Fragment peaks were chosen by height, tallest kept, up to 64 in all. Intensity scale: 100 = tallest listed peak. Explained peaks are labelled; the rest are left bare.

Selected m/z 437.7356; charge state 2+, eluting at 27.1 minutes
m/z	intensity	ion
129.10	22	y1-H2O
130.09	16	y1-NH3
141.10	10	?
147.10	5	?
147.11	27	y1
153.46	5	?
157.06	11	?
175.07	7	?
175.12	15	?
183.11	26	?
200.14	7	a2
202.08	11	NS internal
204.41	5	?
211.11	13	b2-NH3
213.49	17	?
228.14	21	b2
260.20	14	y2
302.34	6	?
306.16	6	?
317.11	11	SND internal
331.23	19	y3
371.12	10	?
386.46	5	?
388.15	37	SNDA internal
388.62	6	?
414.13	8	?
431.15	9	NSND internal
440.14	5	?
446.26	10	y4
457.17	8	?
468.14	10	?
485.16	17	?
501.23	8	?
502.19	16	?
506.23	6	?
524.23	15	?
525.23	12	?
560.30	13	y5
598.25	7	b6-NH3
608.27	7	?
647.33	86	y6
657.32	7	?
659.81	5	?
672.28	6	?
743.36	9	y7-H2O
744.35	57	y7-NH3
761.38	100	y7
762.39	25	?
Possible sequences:
- INSNDAIK [0.99]
Formula: C36H63N11O14
Precursor error: +1.2 ppm
Source protein: Protein translocation protein SEC63 (SEC63, P14906)
Location: 110-117
Protein's organism: Saccharomyces cerevisiae
Observed mass: 873.457 Da

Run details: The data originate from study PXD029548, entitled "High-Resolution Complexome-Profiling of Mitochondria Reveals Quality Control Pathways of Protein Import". Sample from Saccharomyces cerevisiae. Sample conditions: material: isolated mitochondria; extract: digitonin-solubilised protein complexes, blue native gel slice; fraction: gel slice 113. Proteolytic enzyme: trypsin. MS/MS acquired on Orbitrap Exploris 480.